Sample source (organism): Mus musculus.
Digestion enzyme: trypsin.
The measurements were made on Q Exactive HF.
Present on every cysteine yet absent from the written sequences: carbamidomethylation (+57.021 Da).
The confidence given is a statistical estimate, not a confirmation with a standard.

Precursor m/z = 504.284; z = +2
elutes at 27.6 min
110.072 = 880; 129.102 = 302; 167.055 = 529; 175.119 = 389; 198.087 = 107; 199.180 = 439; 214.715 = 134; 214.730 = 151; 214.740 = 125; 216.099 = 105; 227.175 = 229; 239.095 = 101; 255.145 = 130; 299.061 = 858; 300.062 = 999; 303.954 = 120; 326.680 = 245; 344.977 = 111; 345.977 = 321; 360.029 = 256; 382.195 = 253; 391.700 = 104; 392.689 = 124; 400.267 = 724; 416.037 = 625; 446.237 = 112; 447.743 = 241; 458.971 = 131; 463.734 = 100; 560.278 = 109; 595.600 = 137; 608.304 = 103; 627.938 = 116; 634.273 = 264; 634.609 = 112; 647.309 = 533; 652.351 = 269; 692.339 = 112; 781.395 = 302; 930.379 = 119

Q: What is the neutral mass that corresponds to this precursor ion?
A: Computed: 1006.553 Da. Method: (m/z − 1.00728) × 2.

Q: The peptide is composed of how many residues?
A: It has 8 residues.

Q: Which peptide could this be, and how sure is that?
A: LLEHDPKR, 99%

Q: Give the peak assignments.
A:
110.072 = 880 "imm H"; 129.102 = 302 "?"; 167.055 = 529 "?"; 175.119 = 389 "y1"; 198.087 = 107 "?"; 199.180 = 439 "a2"; 214.715 = 134 "?"; 214.730 = 151 "?"; 214.740 = 125 "?"; 216.099 = 105 "?"; 227.175 = 229 "b2"; 239.095 = 101 "?"; 255.145 = 130 "?"; 299.061 = 858 "?"; 300.062 = 999 "?"; 303.954 = 120 "?"; 326.680 = 245 "y5++"; 344.977 = 111 "?"; 345.977 = 321 "?"; 360.029 = 256 "?"; 382.195 = 253 "y6-H2O++"; 391.700 = 104 "?"; 392.689 = 124 "?"; 400.267 = 724 "y3"; 416.037 = 625 "?"; 446.237 = 112 "?"; 447.743 = 241 "y7++"; 458.971 = 131 "?"; 463.734 = 100 "?"; 560.278 = 109 "?"; 595.600 = 137 "?"; 608.304 = 103 "b5"; 627.938 = 116 "?"; 634.273 = 264 "?"; 634.609 = 112 "?"; 647.309 = 533 "?"; 652.351 = 269 "y5"; 692.339 = 112 "?"; 781.395 = 302 "y6"; 930.379 = 119 "?"

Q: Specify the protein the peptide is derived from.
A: U6 snRNA (guanine-N(2))-methyltransferase THUMPD2 (Thumpd2, Q9CZB3), residues 115 to 122.

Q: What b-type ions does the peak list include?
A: b2 and b5.